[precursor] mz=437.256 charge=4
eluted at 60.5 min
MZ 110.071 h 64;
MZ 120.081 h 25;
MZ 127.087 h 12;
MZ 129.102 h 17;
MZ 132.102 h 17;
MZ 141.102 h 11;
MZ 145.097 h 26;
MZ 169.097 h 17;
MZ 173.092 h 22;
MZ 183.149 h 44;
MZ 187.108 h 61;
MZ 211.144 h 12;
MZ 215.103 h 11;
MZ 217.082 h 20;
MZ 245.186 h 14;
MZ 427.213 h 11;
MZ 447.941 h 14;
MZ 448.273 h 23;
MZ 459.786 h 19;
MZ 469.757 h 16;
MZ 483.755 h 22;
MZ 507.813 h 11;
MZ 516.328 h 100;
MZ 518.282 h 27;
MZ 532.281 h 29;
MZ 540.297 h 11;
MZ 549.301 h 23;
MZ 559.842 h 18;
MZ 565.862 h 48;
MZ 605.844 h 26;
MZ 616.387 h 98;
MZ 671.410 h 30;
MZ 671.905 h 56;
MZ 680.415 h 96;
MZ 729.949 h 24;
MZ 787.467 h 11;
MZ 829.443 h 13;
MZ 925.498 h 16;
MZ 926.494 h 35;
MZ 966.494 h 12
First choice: ATDVQTVAQRLKFRL - 99%
Formula: C77H132N24O22
Explained intensity: 57%
Bonds covered: 7 of 14
Taxon: Homo sapiens
Precursor neutral mass: 1744.995 Da
Residues whose order the peaks leave open: A1-T2, A8-R14
Fragment ions:
120.081 immonium F
132.102 y1
145.097 a2
173.092 b2
187.108 int. DV-CO
215.103 int. DV
217.082 int. TD
507.813 y8-NH3(2+)
516.328 y8(2+)
565.862 y9(2+)
616.387 y10(2+)
671.410 y11-H2O(2+)
671.905 y11-NH3(2+)
680.415 y11(2+)
729.949 y12(2+)
787.467 y13(2+)

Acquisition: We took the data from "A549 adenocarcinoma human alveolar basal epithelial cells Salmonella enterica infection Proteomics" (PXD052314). The study's record names Escherichia coli and Homo sapiens. Recorded for this sample: strain: A549; material: cells. No protease digestion was performed before the peptides were measured. Run on Orbitrap Exploris 480, fragmented with HCD.